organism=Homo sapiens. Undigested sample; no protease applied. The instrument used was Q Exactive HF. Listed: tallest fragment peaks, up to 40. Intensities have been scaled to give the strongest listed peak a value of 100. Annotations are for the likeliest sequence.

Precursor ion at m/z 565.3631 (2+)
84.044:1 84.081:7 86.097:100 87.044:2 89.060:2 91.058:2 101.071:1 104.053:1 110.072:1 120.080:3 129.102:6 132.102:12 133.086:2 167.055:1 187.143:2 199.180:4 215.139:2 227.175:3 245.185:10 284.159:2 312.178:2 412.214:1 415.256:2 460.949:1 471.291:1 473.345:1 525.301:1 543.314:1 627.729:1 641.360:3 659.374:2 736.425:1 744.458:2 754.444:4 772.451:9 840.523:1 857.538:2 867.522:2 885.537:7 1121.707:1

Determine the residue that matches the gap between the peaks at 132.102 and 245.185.
The gap equals 113.083 and corresponds to leucine or isoleucine (L/I), which has a residue mass of 113.084.

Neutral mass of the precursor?
The calculation (m/z − 1.00728) × 2 returns 1128.712 Da.

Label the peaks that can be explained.
132.102 y1; 245.185 y2; 471.291 b4; 659.374 b6; 772.451 b7; 885.537 b8; 227.175 y2-H2O; 641.360 b6-H2O; 754.444 b7-H2O; 867.522 b8-H2O; 744.458 a7; 857.538 a8; 187.143 int TL-CO; 215.139 int TL; 415.256 int STLL; 84.044 Q-NH3 immonium; 84.081 K-NH3 immonium; 86.097 L/I immonium; 101.071 Q immonium

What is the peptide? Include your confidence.
KTLQSTLLLL
Certainty: confident, 99%
Not ruled out: nothing close

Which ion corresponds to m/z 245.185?
mz=245.185; ion=y2; description=the last 2 residues (LL), charge 1+

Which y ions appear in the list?
y1 and y2.

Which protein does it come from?
Mimecan (OGN, P20774), residues 2 to 11.

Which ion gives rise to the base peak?
You are looking at L/I immonium at m/z 86.097, which corresponds to the immonium ion of leucine or isoleucine.